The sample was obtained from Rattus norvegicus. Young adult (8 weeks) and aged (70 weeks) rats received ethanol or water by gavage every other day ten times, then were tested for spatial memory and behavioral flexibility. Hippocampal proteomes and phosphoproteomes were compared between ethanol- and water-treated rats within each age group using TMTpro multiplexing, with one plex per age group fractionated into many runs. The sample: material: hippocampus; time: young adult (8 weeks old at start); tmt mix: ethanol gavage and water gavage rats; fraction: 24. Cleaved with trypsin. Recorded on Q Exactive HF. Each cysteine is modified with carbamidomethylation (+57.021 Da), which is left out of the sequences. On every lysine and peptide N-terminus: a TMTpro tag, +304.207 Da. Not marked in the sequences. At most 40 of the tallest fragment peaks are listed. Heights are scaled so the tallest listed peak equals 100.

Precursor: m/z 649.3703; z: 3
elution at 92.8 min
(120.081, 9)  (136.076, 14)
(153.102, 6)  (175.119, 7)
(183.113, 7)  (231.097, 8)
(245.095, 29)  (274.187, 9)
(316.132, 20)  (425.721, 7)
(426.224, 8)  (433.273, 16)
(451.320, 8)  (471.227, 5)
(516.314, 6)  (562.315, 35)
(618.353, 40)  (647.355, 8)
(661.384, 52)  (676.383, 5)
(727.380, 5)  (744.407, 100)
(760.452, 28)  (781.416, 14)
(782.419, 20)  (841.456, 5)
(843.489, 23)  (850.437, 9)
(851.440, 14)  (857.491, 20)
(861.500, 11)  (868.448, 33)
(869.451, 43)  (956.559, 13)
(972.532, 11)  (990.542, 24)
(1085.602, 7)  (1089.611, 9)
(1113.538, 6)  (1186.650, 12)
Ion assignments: y6 744.407, b3 661.384, b2 562.315, b4 760.452, b6 990.542, b5-H2O 843.489, y7 857.491, b1 433.273, y8 956.559, y10 1186.650, b5 861.500, b6-H2O 972.532, y2 274.187, b7 1089.611, y5 647.355, internal TE 231.097, y1 175.119, y9 1085.602, y4 516.314, internal PMLE 471.227, y6-NH3 727.380
Proposed peptides: {"QEVVTEVIPMLEVR": "near certain"}
Mods: only the fixed ones | Explained intensity: 58% | Cleavages seen: 12 of 13 | Taxon: Rattus norvegicus | Observed mass: 1945.089 Da | Order not fixed by the main ion series: L11-E12